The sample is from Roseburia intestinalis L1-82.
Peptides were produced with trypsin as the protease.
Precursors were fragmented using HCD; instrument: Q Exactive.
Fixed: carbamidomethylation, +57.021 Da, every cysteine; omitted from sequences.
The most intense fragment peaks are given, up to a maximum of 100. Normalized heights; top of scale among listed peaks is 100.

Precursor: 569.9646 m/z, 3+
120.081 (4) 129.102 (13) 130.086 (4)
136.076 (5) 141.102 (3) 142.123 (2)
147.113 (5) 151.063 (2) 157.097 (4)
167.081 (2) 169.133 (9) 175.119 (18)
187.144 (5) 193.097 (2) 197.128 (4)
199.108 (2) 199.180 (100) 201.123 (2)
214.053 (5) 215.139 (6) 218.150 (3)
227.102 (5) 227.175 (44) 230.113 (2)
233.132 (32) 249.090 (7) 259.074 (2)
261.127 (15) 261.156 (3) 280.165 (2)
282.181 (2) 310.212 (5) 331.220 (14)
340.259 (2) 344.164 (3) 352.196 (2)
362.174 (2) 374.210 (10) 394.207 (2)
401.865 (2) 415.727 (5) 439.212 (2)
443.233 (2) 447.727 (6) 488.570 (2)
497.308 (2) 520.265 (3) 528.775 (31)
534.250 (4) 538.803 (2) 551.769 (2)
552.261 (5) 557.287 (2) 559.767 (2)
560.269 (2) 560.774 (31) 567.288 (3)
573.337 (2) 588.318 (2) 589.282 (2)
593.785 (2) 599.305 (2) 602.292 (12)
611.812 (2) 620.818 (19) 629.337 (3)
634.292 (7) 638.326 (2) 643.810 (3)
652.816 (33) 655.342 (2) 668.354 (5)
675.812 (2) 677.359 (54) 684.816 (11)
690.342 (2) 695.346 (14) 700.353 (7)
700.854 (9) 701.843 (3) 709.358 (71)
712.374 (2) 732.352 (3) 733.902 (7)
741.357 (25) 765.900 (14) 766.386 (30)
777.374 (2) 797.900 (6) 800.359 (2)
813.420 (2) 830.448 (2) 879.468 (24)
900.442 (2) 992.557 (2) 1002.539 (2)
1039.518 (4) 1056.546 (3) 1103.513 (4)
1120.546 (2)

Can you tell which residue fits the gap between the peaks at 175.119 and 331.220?
A residue mass of 156.101, that of arginine (R), matches the observed gap of 156.101.

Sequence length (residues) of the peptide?
Residues: 14.

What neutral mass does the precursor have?
Subtract 1.00728 from the m/z and multiply the result by 3: 1706.872 Da.

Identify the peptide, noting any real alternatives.
IILTM[Oxidation]PETM[Oxidation]SVERR
Estimated confidence: high
Other candidates: none

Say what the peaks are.
199.18: a2+, 709.36: y12-CH4SO++, 227.18: b2+, 652.82: y11-CH4SO++, 528.78: y9-CH4SO++, 560.77: y9++, 741.36: y12++, 175.12: y1+, 765.90: y13-CH4SO++, 331.22: y2+, 602.29: y10-CH4SO++, 684.82: y11++, 634.29: y10++, 797.90: y13++, 447.73: y7++, 552.26: y9-NH3++, 415.73: y7-CH4SO++, 1103.51: y9-NH3+, 732.35: y12-H2O++, 1056.55: y9-CH4SO+, 344.16: int LTM[Oxidation]-H2O, 629.34: y5-NH3+, 675.81: y11-H2O++, 362.17: int LTM[Oxidation], 280.17: y4++, 439.21: y7-NH3++, 340.26: b3+, 443.23: y3-NH3+, 830.45: y7-CH4SO+, 551.77: y9-H2O++, 1120.55: y9+

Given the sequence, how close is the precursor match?
Computed m/z 569.9638, giving +1.4 ppm error.